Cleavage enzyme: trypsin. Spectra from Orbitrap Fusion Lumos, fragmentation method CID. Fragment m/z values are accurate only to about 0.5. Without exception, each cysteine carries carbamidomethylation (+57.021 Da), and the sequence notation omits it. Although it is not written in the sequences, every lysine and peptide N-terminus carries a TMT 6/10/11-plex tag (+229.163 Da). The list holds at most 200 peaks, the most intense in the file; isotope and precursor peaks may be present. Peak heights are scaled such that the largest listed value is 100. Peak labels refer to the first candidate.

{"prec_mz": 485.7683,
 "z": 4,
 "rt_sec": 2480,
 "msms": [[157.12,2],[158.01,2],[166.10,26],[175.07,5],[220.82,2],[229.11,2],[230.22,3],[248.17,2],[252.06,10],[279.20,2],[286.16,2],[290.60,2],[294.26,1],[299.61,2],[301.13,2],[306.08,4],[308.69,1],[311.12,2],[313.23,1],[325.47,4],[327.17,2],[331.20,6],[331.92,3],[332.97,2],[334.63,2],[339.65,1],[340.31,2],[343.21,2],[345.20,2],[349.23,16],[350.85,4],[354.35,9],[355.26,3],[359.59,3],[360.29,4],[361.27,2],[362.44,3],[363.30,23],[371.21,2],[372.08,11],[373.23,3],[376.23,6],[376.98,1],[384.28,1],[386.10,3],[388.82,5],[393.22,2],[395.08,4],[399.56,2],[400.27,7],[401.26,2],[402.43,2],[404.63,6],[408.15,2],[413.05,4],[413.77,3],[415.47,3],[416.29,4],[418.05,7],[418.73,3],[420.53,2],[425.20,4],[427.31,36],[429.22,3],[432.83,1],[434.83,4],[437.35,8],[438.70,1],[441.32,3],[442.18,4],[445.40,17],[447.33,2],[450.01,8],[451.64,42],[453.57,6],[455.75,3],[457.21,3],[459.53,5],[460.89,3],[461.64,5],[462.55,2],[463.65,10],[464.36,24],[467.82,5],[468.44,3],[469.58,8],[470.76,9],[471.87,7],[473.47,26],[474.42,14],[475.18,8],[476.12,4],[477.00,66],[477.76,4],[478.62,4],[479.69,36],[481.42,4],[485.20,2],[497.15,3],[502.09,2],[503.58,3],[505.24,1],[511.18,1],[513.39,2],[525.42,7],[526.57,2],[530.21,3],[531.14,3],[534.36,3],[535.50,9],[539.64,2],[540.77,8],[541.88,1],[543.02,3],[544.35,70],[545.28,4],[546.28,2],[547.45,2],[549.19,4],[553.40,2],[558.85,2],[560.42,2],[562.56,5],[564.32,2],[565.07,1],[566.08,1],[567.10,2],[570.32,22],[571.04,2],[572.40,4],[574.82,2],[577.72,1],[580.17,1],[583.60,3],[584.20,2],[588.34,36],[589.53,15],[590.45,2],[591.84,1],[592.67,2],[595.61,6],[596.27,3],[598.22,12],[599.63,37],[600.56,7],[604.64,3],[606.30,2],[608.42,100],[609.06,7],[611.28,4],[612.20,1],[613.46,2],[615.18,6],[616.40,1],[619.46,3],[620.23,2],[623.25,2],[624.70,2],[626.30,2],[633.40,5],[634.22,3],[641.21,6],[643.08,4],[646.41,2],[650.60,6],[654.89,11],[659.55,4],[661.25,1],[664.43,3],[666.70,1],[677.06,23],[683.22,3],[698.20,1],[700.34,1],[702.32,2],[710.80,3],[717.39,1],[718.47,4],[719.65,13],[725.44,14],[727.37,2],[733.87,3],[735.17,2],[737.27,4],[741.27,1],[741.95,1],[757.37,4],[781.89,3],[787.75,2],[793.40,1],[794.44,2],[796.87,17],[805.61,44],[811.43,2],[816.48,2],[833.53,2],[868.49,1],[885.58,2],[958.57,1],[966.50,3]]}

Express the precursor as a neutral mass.
(m/z − 1.00728) × 4 = 1939.044 Da.

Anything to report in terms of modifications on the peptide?
Negative.

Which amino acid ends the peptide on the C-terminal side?
It is arginine (R).

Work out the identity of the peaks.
[(175.07, "y1"), (331.20, "y2"), (166.10, "y2++"), (252.06, "y4++"), (544.35, "y9++"), (608.42, "y10++"), (677.06, "y11++"), (451.64, "y11+++"), (301.13, "b1"), (400.27, "b2"), (588.34, "b4"), (725.44, "b5"), (427.31, "b6++"), (966.50, "b7"), (598.22, "b9++"), (654.89, "b10++"), (719.65, "b11++"), (805.61, "b13++"), (535.50, "y9-H2O++"), (570.32, "b4-H2O"), (363.30, "b5++ or y9+++"), (796.87, "b13-NH3++ or b13-H2O++"), (401.26, "b2 isotope"), (589.53, "b4 isotope")]

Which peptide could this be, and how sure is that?
AVSTHQITQLEGDRR (confident)

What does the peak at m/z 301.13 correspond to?
m/z 301.13 is b1: the first residue (A), charge 1+.

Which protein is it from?
Syntaxin-8 (STX8, Q9UNK0), residues 65 to 79.

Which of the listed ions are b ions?
b1, b2, b4, b5, b6, b7, b9, b10, b11 and b13.

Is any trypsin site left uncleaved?
1 missed: after R14.